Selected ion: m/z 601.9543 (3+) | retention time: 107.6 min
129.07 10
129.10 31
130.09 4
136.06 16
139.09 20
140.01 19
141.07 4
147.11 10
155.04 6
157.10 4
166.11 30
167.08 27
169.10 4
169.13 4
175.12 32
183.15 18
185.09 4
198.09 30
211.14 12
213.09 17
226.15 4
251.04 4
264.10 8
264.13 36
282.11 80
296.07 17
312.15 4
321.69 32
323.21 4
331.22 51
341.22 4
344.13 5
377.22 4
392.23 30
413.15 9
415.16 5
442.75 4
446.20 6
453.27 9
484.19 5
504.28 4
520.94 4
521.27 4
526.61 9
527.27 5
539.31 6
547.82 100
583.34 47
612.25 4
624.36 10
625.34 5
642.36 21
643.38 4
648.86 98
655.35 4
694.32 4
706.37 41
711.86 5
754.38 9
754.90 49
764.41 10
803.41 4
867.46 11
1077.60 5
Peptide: GAS(+79.97)PDMAPILEPVDRR [almost certain]
Modifications: phosphorylation on S3
Error: +1.3 ppm
Explained intensity: 63%
Backbone bonds with an ion: 10 of 15
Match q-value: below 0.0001
Precursor neutral mass: 1802.841 Da
Residues the ladder does not order: G1-A2, P8-I9, L10-E11, P12-D14
Ion assignments:
m/z 129.07: b2
m/z 166.11: y2++
m/z 169.10: int AP
m/z 175.12: y1
m/z 183.15: int PI-CO
m/z 185.09: int PD-CO
m/z 198.09: b3-H3PO4
m/z 211.14: int PI
m/z 213.09: int PD
m/z 296.07: b3
m/z 312.15: int PVD
m/z 321.69: y5++
m/z 331.22: y2
m/z 344.13: int PDM
m/z 415.16: int PDMA
m/z 442.75: y7++
m/z 453.27: int PILE
m/z 539.31: y9-NH3++
m/z 547.82: y9++
m/z 583.34: y10++
m/z 612.25: b7-H3PO4
m/z 624.36: y5-H2O
m/z 625.34: y5-NH3
m/z 642.36: y5
m/z 648.86: y11++
m/z 706.37: y12++
m/z 754.38: y6-NH3
m/z 754.90: y13++
m/z 867.46: y7-NH3
m/z 1077.60: y9-NH3

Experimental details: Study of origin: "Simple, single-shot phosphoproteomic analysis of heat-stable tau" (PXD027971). Species in the dataset: Macaca mulatta and Rattus norvegicus. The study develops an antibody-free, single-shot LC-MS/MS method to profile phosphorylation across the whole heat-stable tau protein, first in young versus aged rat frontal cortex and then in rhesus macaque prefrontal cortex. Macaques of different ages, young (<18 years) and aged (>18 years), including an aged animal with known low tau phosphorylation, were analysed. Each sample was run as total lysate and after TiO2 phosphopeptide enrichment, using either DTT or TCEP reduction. Conditions of this sample: material: dorsolateral prefrontal cortex; time: 28.6 years of age; age group: aged; extract: heat-stable fraction, TiO2 phosphopeptide enrichment. Proteins were proteolysed with trypsin. Instrument used: Q Exactive.